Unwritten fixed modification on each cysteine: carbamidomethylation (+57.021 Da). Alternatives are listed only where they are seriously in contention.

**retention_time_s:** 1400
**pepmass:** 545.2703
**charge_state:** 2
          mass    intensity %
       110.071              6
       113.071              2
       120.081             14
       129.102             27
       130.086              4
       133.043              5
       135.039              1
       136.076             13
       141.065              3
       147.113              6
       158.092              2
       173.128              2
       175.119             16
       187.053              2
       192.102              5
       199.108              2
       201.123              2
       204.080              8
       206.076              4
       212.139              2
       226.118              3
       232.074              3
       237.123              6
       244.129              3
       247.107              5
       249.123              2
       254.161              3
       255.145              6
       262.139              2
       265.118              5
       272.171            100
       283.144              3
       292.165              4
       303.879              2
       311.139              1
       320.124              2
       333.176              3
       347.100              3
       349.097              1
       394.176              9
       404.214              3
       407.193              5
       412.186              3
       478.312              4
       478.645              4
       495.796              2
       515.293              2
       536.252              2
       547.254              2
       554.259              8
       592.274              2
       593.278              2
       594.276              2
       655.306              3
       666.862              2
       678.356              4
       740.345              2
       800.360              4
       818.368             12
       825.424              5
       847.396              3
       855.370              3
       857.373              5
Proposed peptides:
- YTFYKDPR: 99%
Mods: none
Elemental formula: C52H72N12O14
Explained intensity: 63%
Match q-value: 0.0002
Taxon: Homo sapiens
Observed mass: 1088.526 Da
Fragment annotation:
- imm(F), 120.081
- imm(Y), 136.076
- y1-NH3, 158.092
- y1, 175.119
- a2, 237.123
- KD internal, 244.129
- b2-H2O, 247.107
- TF internal, 249.123
- y2-H2O, 254.161
- y2-NH3, 255.145
- b2, 265.118
- y2, 272.171
- FY-CO internal, 283.144
- YK internal, 292.165
- FY internal, 311.139
- b3-H2O, 394.176
- y6-H2O++, 404.214
- YKD internal, 407.193
- b3, 412.186
- y4, 515.293
- FYKD internal, 554.259
- y5, 678.356
- b6-H2O, 800.360
- b6, 818.368
- y6, 825.424

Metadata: In terms of species, the sample is from Homo sapiens. Recorded for this sample: material: right atrium biopsy; clinical group: mitral valve regurgitation; fraction: 4. Proteolysis was carried out with trypsin. Spectra from Q Exactive, fragmentation method HCD.